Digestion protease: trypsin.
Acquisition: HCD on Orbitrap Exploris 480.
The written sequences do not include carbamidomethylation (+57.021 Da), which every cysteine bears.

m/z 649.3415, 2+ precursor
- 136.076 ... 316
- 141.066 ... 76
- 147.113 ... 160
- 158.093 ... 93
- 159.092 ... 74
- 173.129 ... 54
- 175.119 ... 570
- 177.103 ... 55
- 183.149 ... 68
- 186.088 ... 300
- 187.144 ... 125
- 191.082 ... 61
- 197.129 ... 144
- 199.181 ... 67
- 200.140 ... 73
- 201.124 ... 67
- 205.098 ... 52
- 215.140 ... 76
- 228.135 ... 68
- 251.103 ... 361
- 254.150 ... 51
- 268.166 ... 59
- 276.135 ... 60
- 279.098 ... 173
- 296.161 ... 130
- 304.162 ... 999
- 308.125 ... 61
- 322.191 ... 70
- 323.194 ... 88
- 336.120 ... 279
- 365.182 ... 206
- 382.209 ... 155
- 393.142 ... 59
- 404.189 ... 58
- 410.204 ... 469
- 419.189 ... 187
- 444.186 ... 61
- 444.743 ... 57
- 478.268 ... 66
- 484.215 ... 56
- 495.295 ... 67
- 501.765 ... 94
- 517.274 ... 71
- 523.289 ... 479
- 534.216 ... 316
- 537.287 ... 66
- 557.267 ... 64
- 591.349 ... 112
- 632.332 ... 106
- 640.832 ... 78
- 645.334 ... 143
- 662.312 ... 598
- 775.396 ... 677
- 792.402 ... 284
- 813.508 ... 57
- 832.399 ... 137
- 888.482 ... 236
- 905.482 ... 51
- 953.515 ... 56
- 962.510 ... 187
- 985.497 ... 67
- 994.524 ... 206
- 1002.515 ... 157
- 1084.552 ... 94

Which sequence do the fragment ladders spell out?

Taking the precursor at m/z 649.3415 with its charge of 2+, we get a neutral mass of 1296.668 Da.

y ladder, read from the C-terminal end, beginning with water plus a proton (19.018):
y1 175.119: +156.101 = R
y2 304.162: +129.043 = E
y3 419.189: +115.027 = D
y4 534.216: +115.027 = D
y5 662.312: +128.096 = K
y6 775.396: +113.084 = L/I
y7 888.482: +113.086 = L/I
y8 1002.515: +114.033 = N
From the last y ion to the whole peptide (MH+): 295.16 = an unresolved gap

b ions: N-terminus first, starting mass one proton (1.007):
b? 296.161: +295.154 = an unresolved gap
b? 410.204: +114.043 = N
b? 523.289: +113.085 = L/I
b? 994.524: +471.235 = an unresolved gap
Step from the last b ion to MH+ less water: 285.14 = perhaps E + R, or V + W (order unknown)

Combined: [gap 295.154]NLLKDDER. These steps give only the mass of each gap. I and L are not distinguished.

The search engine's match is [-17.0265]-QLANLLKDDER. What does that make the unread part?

- [-17.0265]-QLA: calculated 295.153, observed 295.154
Total: 1296.667 Da calculated, 1296.668 Da from the precursor.

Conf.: confident
Peak labels:
| m/z | ion |
|---|---|
| 175.12 | y1 +R |
| 304.16 | y2 +E |
| 419.19 | y3 +D |
| 534.22 | y4 +D |
| 662.31 | y5 +K |
| 775.40 | y6 +L |
| 888.48 | y7 +L |
| 444.74 | y7^2 |
| 1002.52 | y8 +N |
| 501.77 | y8^2 |
| 537.29 | y9^2 +A |
| 296.16 | b3 +[-17.0265]-QLA |
| 410.20 | b4 +N |
| 523.29 | b5 +L |
| 994.52 | b9 |
| 158.09 | y1-17 |
| 985.50 | y8-17 |
| 197.13 | a2 |
| 268.17 | a3 |
| 382.21 | a4 |
| 495.30 | a5 |
| 640.83 | precursor-17^2 |
| 186.09 | int AN |
| 200.14 | int NL-28 |
| 228.14 | int NL |